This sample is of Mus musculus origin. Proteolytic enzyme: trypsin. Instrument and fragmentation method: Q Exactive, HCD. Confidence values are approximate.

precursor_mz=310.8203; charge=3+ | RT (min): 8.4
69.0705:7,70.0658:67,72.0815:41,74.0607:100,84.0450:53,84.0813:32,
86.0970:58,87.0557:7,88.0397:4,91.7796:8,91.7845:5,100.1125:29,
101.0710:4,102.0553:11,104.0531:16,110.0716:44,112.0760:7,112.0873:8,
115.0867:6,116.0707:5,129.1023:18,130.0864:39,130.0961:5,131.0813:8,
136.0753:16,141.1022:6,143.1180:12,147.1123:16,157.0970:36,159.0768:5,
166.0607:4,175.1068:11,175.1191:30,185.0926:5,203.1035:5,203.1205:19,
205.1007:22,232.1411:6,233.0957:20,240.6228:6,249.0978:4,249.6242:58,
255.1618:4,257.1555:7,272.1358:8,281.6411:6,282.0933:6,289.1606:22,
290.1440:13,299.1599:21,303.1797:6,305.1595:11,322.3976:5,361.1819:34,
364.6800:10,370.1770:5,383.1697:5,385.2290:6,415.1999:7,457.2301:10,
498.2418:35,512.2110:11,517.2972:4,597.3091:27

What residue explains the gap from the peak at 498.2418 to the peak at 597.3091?
They sit 99.0673 apart, and that matches valine (V) (residue mass 99.0684).

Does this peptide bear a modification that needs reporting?
No, there is none to report.

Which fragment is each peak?
175.1191  y1
361.1819  y3
498.2418  y4
249.6242  y4 2+
597.3091  y5
299.1599  y5 2+
364.6800  y6 2+
415.1999  y7 2+
203.1035  b2
240.6228  y4-H2O 2+
185.0926  b2-H2O
74.0607  a1
175.1068  a2
72.0815  Imm-V
84.0450  Imm-E-H2O
102.0553  Imm-E
104.0531  Imm-M
110.0716  Imm-H
112.0873  Imm-R-NH3

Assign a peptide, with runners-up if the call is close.
TTMVHGER (0.99)

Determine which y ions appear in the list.
y1, y3, y4, y5, y6 and y7.

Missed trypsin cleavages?
Zero.

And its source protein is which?
Isoform 3 of Ankyrin-2 (Ank2, Q8C8R3-3), residues 1016 to 1023 (shared; other genes: 1).

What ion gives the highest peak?
m/z 74.0607, ion a1, the first residue (T), charge 1+, minus CO.